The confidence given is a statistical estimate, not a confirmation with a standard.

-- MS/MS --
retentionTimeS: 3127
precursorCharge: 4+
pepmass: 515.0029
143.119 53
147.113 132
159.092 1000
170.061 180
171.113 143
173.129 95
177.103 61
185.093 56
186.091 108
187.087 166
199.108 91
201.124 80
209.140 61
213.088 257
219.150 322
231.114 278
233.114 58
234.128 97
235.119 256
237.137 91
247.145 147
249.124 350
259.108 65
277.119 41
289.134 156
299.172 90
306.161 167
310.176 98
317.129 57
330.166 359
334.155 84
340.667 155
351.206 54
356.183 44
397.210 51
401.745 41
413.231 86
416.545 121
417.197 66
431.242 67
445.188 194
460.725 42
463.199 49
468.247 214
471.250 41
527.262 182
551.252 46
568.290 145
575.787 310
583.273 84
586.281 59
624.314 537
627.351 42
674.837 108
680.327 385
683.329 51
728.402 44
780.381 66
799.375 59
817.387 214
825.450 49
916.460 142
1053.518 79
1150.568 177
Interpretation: EFWFVTPPHVHPDASYK
Estimated confidence: 0.99
Modifications: none
Molecular formula: C100H133N23O25
Precursor mass error: -0.9 ppm
Matched intensity: 72%
Backbone bonds with an ion: 14 of 16
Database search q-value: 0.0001
Residues the ladder does not order: E1-F2, F4-V5
Peak labels: 159.092: imm(W); 624.314: y11++; 680.327: y6; 249.124: a2; 219.150: int(FV-CO); 575.787: y10++; 213.088: int(PD); 235.119: int(PH); 468.247: y4; 817.387: y7; 445.188: b3-H2O; 527.262: y9++; 1150.568: y10; 306.161: int(FW-CO); 340.667: y6++; 247.145: int(FV); 916.460: y8; 147.113: y1; 416.545: y11+++; 674.837: y12++; 310.176: y2; 173.129: int(VT-CO); 199.108: y3++; 237.137: int(HV); 583.273: y5; 334.155: int(FW); 201.124: int(VT); 1053.518: y9; 431.242: int(PPHV); 259.108: b2-H2O; 209.140: int(HV-CO); 799.375: y7-H2O; 185.093: int(PD-CO); 683.329: int(PHVHPD); 397.210: y3; 463.199: b3; 277.119: b2; 471.250: int(PHVH)

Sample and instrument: Sample details: organism: Arabidopsis thaliana; strain: Columbia; material: submerged culture medium; genotype: wild type; medium: B5 liquid medium with 1% sucrose; extract: Lys-C/trypsin digest. Enzyme used for proteolysis: trypsin. Instrument: Q Exactive; fragmentation: HCD.